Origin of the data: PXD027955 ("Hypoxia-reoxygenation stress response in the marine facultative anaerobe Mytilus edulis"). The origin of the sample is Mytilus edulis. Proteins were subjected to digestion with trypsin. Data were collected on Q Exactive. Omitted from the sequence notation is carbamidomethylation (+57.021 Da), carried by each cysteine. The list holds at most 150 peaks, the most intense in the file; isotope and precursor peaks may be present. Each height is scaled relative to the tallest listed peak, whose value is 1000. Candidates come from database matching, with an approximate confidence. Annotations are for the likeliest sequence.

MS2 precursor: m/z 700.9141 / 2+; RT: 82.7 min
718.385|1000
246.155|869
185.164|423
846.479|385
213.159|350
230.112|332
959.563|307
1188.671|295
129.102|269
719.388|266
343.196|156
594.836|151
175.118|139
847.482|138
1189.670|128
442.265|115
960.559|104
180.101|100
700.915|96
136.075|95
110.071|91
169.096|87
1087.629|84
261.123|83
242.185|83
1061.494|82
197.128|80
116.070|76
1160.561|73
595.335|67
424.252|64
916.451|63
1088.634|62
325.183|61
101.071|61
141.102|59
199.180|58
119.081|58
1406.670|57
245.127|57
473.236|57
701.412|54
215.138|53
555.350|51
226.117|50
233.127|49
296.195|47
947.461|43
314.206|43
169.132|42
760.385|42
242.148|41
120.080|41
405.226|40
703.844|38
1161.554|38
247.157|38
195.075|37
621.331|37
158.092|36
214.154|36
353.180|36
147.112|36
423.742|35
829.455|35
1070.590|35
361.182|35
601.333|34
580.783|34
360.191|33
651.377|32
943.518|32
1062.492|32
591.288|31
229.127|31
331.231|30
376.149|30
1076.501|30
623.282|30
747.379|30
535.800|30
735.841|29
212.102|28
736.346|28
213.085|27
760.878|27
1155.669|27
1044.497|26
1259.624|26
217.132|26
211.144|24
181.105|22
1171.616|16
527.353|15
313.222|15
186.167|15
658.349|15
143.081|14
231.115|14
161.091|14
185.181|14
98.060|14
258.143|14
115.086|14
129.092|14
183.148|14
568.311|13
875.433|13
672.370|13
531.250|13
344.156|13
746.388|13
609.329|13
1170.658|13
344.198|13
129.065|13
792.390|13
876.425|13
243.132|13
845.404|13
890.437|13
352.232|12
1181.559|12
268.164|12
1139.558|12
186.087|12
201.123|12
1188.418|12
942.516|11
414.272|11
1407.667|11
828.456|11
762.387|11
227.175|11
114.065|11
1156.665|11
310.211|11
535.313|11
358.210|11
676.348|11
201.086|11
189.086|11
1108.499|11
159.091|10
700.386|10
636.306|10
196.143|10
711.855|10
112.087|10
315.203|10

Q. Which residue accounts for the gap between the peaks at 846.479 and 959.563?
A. The step is 113.084; leucine or isoleucine (L/I) has residue mass 113.084 and matches it.

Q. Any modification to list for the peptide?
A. Negative.

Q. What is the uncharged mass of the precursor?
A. Using (m/z − 1.00728) × 2, the mass is 1399.814 Da.

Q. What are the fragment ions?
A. 101.071 is imm. Q, 112.087 is imm. R-NH3, 120.080 is imm. F, 158.092 is y1-NH3+, 175.118 is y1+, 185.164 is a2+, 186.167 is a2+ M+1, 197.128 is internal IT-H2O, 212.102 is internal TQ-H2O, 213.159 is b2+, 214.154 is internal QL-CO, 215.138 is internal IT, 217.132 is internal PF-CO, 229.127 is y2-NH3+, 230.112 is internal TQ, 231.115 is internal TQ M+1, 242.148 is internal QL, 242.185 is internal LK, 245.127 is internal PF, 246.155 is y2+, 247.157 is y2+ M+1, 296.195 is b3-H2O+, 314.206 is b3+, 325.183 is internal ITQ-H2O, 343.196 is internal ITQ, 344.156 is y3-NH3+, 344.198 is internal ITQ M+1, 358.210 is internal PFL, 361.182 is y3+, 414.272 is a4+, 423.742 is y7++, 424.252 is b4-H2O+, 442.265 is b4+, 473.236 is internal PFLD, 527.353 is a5+, 535.313 is y9-H2O++, 535.800 is y9-NH3++, 555.350 is b5+, 594.836 is y10++, 595.335 is y10++ M+1, 621.331 is y5+, 651.377 is y11++, 700.915 is parent++, 701.412 is parent++ M+1, 718.385 is y6+, 719.388 is y6+ M+1, 829.455 is y7-NH3+, 846.479 is y7+, 847.482 is y7+ M+1, 959.563 is y8+, 960.559 is y8+ M+1, 1070.590 is y9-NH3+, 1087.629 is y9+, 1088.634 is y9+ M+1, 1155.669 is b10+, 1156.665 is b10+ M+1, 1170.658 is y10-H2O+, 1188.671 is y10+, 1189.670 is y10+ M+1

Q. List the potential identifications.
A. VITQLKPFLDAR 99%

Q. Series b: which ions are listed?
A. b2, b3, b4, b5 and b10.

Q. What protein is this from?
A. COL6A (MEDL_61672, A0A8S3UXN4), residues 422 to 433.

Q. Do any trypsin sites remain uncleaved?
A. No.

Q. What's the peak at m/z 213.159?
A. At m/z 213.159 the ion is b2+, which denotes the first 2 residues (VI), charge 1+.